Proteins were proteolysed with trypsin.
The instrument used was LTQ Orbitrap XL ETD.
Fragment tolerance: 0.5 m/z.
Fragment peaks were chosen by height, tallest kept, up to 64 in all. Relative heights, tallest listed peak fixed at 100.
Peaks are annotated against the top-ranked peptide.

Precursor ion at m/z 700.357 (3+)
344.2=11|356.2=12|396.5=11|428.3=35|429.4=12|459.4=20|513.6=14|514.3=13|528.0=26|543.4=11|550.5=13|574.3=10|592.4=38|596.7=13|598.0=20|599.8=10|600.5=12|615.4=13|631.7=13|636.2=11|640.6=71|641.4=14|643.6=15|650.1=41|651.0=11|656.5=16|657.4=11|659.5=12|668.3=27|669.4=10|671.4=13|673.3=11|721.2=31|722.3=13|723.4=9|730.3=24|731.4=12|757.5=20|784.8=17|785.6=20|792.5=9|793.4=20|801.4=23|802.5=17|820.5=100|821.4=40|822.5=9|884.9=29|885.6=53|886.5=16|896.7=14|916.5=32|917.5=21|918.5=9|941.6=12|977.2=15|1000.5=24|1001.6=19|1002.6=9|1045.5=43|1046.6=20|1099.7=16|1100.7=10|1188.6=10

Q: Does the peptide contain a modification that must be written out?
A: No, nothing to report.

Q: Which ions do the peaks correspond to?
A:
  659.5 y6
  730.3 y7 +A
  801.4 y8 +A
  916.5 y9 +D
  1045.5 y10 +E
  640.6 y12++ +PH
  896.7 y16++
  574.3 b5
  528.0 b9++
  592.4 b10++ +E
  650.1 b11++ +D
  721.2 b13++ +AA
  784.8 b14++ +Q
  884.9 b16++ +AE
  941.6 b17++ +L
  977.2 b18++ +A
  792.5 a7
  514.3 y5-NH3 or y10-H2O++
  820.5 b7 or b15++
  731.4 y7 M+1
  1046.6 y10 M+1

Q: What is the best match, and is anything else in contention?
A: PPLHEFVPHEDAAQAELAK (prob. 99%)

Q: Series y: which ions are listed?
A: y6, y7, y8, y9, y10, y12 and y16.

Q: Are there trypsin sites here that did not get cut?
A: There are none.

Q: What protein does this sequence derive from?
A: pyruvate, phosphate dikinase (TCDM_00696, V5BBD4), residues 647 to 665.